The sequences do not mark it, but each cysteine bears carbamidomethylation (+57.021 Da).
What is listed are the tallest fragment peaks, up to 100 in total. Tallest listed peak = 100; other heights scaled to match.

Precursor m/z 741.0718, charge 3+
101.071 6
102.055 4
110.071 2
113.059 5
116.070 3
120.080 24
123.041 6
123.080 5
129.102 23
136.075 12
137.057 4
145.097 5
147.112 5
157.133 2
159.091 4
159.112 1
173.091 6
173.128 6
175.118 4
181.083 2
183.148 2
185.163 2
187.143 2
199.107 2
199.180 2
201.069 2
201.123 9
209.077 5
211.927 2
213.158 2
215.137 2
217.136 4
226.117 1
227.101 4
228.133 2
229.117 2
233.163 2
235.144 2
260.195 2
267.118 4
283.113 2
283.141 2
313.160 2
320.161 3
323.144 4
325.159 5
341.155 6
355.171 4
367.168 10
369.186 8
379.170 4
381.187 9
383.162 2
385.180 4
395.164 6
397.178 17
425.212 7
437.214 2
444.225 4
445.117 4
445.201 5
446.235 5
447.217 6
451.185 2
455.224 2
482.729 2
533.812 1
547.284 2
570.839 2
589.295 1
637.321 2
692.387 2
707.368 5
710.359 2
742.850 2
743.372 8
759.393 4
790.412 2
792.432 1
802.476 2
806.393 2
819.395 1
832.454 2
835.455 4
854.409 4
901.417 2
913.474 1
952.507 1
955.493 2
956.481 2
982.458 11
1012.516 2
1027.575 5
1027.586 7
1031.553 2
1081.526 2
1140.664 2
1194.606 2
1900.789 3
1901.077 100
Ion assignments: 147.112 -> y1, 447.217 -> y5, 707.368 -> y7, 854.409 -> y8, 982.458 -> y9, 1081.526 -> y10, 1194.606 -> y11, 710.359 -> y13++, 173.091 -> b2, 320.161 -> b3, 802.476 -> b8, 1027.586 -> b10, 1140.664 -> b11, 570.839 -> b11++, 129.102 -> y1-H2O, 201.123 -> y2-NH3, 482.729 -> y9-H2O++, 589.295 -> y11-NH3++, 145.097 -> a2, 226.117 -> int. AGP, 283.141 -> int. GPQ, 101.071 -> Q immonium, 120.080 -> F immonium
Peptide matches:
- ATFLKLAGPQLVQM[+15.9949]FIGDGAK	high, 99%
Chemical formula: C102H165N25O28S | Calculated mass: 2220.1977 Da | Error: -1.8 ppm | Matched intensity: 26% | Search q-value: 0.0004

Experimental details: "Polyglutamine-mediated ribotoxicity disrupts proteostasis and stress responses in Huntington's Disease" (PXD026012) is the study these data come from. The study's record names Homo sapiens and Mus musculus. Conditions of this sample: method: HCD, Orbitrap MS/MS peak list (MaxQuant). The digestion used trypsin. The software merged each recognised isotope cluster into one peak at charge 1.